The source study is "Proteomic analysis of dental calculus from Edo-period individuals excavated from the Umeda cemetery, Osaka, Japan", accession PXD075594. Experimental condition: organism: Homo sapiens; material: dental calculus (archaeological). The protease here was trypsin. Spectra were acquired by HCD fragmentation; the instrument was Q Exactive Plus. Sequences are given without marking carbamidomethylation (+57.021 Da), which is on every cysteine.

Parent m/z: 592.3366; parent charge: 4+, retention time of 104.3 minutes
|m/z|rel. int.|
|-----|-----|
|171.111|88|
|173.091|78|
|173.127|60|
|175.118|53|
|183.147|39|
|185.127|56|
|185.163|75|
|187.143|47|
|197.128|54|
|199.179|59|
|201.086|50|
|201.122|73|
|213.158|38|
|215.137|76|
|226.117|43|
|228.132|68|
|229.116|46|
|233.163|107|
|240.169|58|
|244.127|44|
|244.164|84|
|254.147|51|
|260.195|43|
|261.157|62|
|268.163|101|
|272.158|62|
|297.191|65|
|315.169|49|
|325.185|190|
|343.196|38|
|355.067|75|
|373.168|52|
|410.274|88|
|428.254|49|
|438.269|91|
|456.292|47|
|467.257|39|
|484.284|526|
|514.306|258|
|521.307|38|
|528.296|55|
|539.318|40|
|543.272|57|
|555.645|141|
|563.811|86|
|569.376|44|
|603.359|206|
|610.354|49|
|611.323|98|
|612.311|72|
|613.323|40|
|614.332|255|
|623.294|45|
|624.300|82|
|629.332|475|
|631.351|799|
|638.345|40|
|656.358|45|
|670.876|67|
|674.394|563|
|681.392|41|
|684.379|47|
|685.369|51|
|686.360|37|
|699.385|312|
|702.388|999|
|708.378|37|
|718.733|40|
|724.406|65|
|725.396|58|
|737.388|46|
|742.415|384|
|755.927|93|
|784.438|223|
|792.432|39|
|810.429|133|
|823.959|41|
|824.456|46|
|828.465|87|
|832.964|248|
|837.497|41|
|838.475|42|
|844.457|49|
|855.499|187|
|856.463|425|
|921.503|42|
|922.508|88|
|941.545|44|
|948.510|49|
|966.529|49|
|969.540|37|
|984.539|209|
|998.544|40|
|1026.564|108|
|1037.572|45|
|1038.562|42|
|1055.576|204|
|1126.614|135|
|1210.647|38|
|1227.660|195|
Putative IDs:
#1 RVVEFAPGLGITAAEILDRNPK (firm)
Mods: none
Molecular formula: C106H176N30O31
Monoisotopic mass: 2365.3118 Da
Explained intensity: 82%
Bonds covered: 16 of 21
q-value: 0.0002
Observed mass: 2365.317 Da
Order taken from the database: R1-E4, R19-N20, P21-K22
Matched peaks:
- internal GL, 171.111
- internal TA, 173.091
- internal IT-CO, 187.143
- internal IT-H2O, 197.128
- internal AE, 201.086
- internal VE-CO, 201.122
- internal IT, 215.137
- internal APG, 226.117
- internal GLG, 228.132
- internal VE, 229.116
- internal TAA, 244.127
- y2, 244.164
- internal GIT-H2O, 254.147
- internal PGL, 268.163
- internal GIT, 272.158
- y5++, 315.169
- internal PGLG, 325.185
- internal GITA, 343.196
- internal TAAE, 373.168
- y7++, 428.254
- internal PGLGI, 438.269
- a4, 456.292
- b4-NH3, 467.257
- b4, 484.284
- y4, 514.306
- y9++, 528.296
- internal PGLGIT, 539.318
- y16+++, 555.645
- y10++, 563.811
- a5, 603.359
- y5-H2O, 611.323
- y5-NH3, 612.311
- y11++, 614.332
- y5, 629.332
- b5, 631.351
- y12++, 670.876
- a6, 674.394
- b6-H2O, 684.379
- y13++, 699.385
- b6, 702.388
- y6-H2O, 724.406
- y6-NH3, 725.396
- y6, 742.415
- y14++, 755.927
- y15++, 784.438
- y16-H2O++, 823.959
- y16-NH3++, 824.456
- a8, 828.465
- y16++, 832.964
- y7-NH3, 838.475
- y7, 855.499
- b8, 856.463
- a9, 941.545
- y8-H2O, 966.529
- b9, 969.540
- y8, 984.539
- b10, 1026.564
- y9-H2O, 1037.572
- y9, 1055.576
- y10, 1126.614
- y11, 1227.660